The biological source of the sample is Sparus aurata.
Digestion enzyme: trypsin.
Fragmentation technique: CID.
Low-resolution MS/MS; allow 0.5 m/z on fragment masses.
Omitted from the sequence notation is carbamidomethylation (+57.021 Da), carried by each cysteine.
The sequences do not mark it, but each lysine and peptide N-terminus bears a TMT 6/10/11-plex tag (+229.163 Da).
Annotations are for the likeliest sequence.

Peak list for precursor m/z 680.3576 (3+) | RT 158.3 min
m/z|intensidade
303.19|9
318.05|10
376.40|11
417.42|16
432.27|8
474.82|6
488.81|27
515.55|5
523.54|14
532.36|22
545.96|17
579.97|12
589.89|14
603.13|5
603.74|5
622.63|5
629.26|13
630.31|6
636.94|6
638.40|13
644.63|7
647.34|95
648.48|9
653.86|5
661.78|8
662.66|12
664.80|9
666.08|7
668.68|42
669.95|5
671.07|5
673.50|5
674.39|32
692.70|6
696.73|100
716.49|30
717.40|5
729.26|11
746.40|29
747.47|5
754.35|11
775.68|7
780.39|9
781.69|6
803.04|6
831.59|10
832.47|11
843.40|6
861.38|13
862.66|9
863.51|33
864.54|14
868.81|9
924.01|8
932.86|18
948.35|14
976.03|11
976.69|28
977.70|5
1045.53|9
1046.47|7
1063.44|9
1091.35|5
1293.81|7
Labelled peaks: y2 +QR (303.19), y5 +DDN (647.34), y6 +V (746.40), y7 +D (861.38), y8 +S (948.35), y8(2+) (474.82), y9 +D (1063.44), y11(2+) +FI (662.66), b4 (716.49), b5 +F (863.51), b6 +I (976.69), b8(2+) +DS (589.89), b9 +D (1293.81), b10(2+) +V (696.73), b11(2+) +D (754.35), y5-18 (629.26), y7-18 (843.40), y10-18(2+) (579.97), b9-18(2+) (638.40), b12-18(2+) (803.04), b14-18(2+) (924.01), y4 or y9(2+) (532.36), p-18(3+) (674.39), y5 iso1 (648.48), b4 iso1 (717.40), y6 iso1 (747.47), b5 iso1 (864.54), b6 iso1 (977.70)
Suggested sequence: ILFIFIDSDVDDNQR
Est. probability: 0.99
Not ruled out: nothing close
Mods: only the fixed ones; Calculated mass: 2038.0574 Da; Precursor error: -3.2 ppm; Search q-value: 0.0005; Taxon: Sparus aurata; Stretches of unproven order: I1-I4, D12-N13, Q14-R15